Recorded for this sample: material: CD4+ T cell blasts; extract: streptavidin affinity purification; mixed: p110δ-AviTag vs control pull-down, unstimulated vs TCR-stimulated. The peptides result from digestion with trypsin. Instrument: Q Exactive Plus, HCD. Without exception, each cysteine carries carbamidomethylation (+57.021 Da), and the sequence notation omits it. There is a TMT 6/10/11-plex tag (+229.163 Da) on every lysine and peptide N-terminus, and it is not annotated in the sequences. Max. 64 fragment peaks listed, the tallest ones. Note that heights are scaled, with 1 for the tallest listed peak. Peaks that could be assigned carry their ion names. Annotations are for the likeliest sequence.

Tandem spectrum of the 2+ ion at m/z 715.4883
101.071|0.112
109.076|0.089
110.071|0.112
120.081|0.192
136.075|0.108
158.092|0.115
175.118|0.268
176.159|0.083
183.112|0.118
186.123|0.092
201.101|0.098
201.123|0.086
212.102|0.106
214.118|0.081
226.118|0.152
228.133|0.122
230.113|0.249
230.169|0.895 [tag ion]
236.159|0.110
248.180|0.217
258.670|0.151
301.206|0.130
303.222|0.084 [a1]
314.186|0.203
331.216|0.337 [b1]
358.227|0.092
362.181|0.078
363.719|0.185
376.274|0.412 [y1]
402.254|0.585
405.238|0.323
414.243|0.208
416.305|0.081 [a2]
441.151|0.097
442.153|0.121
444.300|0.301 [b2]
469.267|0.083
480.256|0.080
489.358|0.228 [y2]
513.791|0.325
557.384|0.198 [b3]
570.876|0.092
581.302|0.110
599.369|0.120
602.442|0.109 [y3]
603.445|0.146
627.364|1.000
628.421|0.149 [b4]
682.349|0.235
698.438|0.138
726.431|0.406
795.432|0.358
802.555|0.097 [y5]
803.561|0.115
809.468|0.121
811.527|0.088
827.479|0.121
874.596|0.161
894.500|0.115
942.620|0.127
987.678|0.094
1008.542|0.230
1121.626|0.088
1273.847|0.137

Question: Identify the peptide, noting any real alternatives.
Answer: TLLASILLK
ID confidence: confident

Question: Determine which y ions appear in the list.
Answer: y1, y2, y3 and y5.